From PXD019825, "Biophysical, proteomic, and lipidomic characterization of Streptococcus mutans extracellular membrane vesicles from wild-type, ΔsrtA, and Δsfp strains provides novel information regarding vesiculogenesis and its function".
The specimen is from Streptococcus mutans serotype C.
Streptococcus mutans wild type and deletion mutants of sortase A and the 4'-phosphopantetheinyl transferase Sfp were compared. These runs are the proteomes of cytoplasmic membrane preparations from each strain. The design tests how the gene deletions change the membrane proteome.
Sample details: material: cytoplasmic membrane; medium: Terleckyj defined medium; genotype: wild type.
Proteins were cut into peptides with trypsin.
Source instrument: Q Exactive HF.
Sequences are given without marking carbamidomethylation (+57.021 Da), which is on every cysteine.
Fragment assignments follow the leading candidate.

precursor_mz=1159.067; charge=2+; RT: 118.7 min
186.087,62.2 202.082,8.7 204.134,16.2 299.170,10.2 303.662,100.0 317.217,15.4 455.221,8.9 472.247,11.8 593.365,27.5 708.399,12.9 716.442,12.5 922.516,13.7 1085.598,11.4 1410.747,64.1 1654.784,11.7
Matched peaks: y2 (204.13), y3 (317.22), y5 (593.37), y6 (708.40), y8 (922.52), y9 (1085.60), y12 (1410.75), b2 (186.09), b3 (299.17), SN internal (202.08)
ID: ANISNYDEPDLYTLDYLIGK
Certainty: 90%
PTMs: none | Theoretical neutral mass: 2316.1162 Da | Bonds covered: 9 of 19 | Organism: Streptococcus mutans | Observed mass: 2316.119 Da | Order not fixed by the main ion series: A1-N2, S4-E8, P9-L11, T13-L14, Y16-L17, G19-K20